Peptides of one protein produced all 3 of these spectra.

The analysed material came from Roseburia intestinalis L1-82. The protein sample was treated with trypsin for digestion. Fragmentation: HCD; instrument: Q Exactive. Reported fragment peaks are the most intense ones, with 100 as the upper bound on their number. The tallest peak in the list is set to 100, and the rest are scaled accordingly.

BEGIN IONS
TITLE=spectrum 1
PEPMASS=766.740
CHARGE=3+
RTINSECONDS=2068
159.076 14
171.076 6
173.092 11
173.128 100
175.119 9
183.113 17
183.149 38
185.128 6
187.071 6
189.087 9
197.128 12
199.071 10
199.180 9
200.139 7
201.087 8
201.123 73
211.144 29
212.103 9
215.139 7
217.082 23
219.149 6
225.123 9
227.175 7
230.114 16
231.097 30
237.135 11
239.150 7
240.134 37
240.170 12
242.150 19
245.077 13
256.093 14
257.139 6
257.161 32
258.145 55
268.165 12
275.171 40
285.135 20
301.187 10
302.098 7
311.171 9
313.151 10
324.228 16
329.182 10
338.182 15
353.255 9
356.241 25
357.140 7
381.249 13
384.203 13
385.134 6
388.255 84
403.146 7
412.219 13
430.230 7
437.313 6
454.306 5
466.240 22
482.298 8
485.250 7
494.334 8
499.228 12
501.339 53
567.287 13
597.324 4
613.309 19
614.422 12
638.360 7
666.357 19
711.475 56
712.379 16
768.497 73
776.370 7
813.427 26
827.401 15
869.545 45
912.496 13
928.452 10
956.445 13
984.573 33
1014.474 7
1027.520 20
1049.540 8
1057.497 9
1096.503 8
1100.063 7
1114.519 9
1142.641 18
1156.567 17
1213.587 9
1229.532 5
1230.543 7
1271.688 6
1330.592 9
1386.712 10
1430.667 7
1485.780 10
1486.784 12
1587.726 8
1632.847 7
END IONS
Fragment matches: a2 = 173.128; y3 = 388.255; y7 = 768.497; b2 = 201.123; y6 = 711.475; b3 = 258.145; y4 = 501.339; y8 = 869.545; y2 = 275.171; internal PI-CO = 183.149; b3-H2O = 240.134; y9 = 984.573; y2-H2O = 257.161; internal PI = 211.144; b8 = 813.427; y6++ = 356.241; internal TD = 217.082; b10 = 1027.520; internal HF = 285.135; internal LQ = 242.150; b7 = 666.357; y11 = 1142.641; b11 = 1156.567; b2-H2O = 183.113; internal TGA = 230.114; internal PII = 324.228; internal TVH = 338.182; internal TG = 159.076; b5-H2O = 412.219; internal VHF = 384.203; internal GPII = 381.249; b9 = 912.496; internal DE = 245.077; y14 iso1 = 1486.784; internal GPI = 268.165; internal HFVD = 499.228; y5 = 614.422; internal AT = 173.092; internal VH = 237.135; internal TD-H2O = 199.071; y13 = 1386.712; y14 = 1485.780; a4 = 301.187; b4 = 329.182; internal TD-CO = 189.087; internal TGA-H2O = 212.103; b12 = 1213.587; internal II-CO = 199.180; b4-H2O = 311.171; y20++ = 1049.540; b16 = 1587.726; internal II = 227.175; b5 = 430.230; internal DEG = 302.098; a7 = 638.360; y15 = 1632.847; y21++ = 1100.063; internal DEGT = 403.146; internal TVHF = 485.250; internal PIIL = 437.313; internal EG = 187.071; y12 = 1271.688; internal HF-CO = 257.139
Best match: VTGATVHFVDEGTDTGPIILQK
Confidence in the match: 0.99
Other candidates: none close

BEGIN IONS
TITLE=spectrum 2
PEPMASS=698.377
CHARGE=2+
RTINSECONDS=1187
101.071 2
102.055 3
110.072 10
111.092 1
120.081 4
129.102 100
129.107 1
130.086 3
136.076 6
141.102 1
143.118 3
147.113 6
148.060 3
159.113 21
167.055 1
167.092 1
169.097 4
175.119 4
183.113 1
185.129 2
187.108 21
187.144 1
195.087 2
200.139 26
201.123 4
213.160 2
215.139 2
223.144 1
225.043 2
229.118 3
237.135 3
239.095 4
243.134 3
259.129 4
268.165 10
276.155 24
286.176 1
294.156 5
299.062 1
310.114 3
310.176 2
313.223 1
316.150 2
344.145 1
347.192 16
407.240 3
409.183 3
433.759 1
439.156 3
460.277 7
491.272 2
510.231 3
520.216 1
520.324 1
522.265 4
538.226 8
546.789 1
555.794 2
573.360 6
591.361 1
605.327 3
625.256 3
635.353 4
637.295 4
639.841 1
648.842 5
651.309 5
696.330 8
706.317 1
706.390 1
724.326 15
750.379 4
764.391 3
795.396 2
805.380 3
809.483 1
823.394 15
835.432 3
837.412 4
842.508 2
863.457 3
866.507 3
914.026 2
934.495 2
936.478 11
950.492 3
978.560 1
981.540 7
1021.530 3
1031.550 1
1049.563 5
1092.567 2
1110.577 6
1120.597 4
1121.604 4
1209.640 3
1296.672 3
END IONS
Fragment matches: internal AK = 200.139; y2 = 276.155; a2 = 159.113; b2 = 187.108; y3 = 347.192; b8 = 823.394; b7 = 724.326; b9 = 936.478; H immonium = 110.072; b3-H2O = 268.165; a7 = 696.330; y4 = 460.277; y9 = 981.540; y10 = 1110.577; y5 = 573.360; b10 = 1049.563; y12++ = 648.842; internal GHV = 294.156; b2-H2O = 169.097; y2-NH3 = 259.129; b11 iso1 = 1121.604; internal VE-CO = 201.123; b11 = 1120.597; y1 = 148.060; internal VE = 229.118; internal DGHV = 409.183; E immonium = 102.055; y12 = 1296.672; y11++ = 605.327; y11 = 1209.640; y8 = 866.507; internal DGH = 310.114; b8-H2O = 805.380; internal GHVI = 407.240; internal HV = 237.135; internal EDGH = 439.156; y9++ = 491.272; internal GH = 195.087; a8 = 795.396; internal SVE = 316.150; internal VI = 213.160; y10-H2O = 1092.567; internal IA = 185.129; y10++ = 555.794; y7 = 809.483; internal VED = 344.145; b7-H2O = 706.317; internal GH-CO = 167.092; y10-H2O++ = 546.789; y12-H2O++ = 639.841; internal IAK = 313.223; b3 = 286.176; b10-H2O = 1031.550; y8++ = 433.759
Best match: VSVEDGHVIIAKE
Confidence in the match: 0.99
Other candidates: none close

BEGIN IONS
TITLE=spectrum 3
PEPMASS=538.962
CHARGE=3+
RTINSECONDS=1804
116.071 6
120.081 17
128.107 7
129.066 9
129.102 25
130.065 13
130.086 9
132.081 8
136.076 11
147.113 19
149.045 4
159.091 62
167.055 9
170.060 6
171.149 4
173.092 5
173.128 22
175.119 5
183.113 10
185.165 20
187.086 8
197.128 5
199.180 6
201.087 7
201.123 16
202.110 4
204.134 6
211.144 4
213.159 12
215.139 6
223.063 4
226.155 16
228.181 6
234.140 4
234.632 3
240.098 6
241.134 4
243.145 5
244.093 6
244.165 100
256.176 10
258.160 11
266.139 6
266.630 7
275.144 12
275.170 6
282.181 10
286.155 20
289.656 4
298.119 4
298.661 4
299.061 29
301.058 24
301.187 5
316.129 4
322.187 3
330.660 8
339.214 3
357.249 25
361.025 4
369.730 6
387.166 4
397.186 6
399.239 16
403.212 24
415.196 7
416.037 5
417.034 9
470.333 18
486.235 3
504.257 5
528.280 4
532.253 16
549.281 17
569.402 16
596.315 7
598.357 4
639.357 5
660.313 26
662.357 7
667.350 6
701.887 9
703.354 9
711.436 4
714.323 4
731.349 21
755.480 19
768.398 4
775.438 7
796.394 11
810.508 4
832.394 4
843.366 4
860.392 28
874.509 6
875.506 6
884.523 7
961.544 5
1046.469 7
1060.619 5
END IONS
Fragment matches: y2 = 244.165; W immonium = 159.091; b7 = 860.392; b5 = 660.313; y3 = 357.249; y1-H2O = 129.102; b3 = 403.212; b6 = 731.349; internal VI-CO = 185.165; internal WV = 286.155; y6 = 755.480; y1 = 147.113; y4 = 470.333; b2-NH3++ = 120.081; internal WVI = 399.239; y2-H2O = 226.155; b4 = 532.253; y5 = 569.402; internal VI = 213.159; b7-CH4SO = 796.394; internal WV-CO = 258.160; b2 = 256.176; a6 = 703.354; y1-NH3 = 130.086; b5++ = 330.660; b8 = 1046.469; b5-CH4SO = 596.315; y7 = 884.523; b4++ = 266.630; internal AE = 201.087; internal EWV = 415.196; internal EWV-H2O = 397.186; b6-CH4SO = 667.350; y6-NH3++ = 369.730; a2 = 228.181; a4 = 504.257; internal AE-CO = 173.092; internal EW = 316.129; b7-NH3 = 843.366; internal EWVI = 528.280; internal AEW = 387.166; b6-NH3 = 714.323; a7 = 832.394; b3++ = 202.110; internal LP = 211.144; internal EW-H2O = 298.119; b3-CH4SO = 339.214; internal AEWV = 486.235
Best match: RVM[Oxidation]EQAEWVILPK
Confidence in the match: 0.99
Other candidates: none close

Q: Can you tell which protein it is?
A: Phosphoribosylglycinamide formyltransferase (purN, C7G6J7).

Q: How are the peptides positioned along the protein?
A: VTGATVHFVDEGTDTGPIILQK (138-159), RVMEQAEWVILPK (175-187), VSVEDGHVIIAKE (197-209).

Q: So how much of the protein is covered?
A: Of 209 residues, they cover 48 (23%).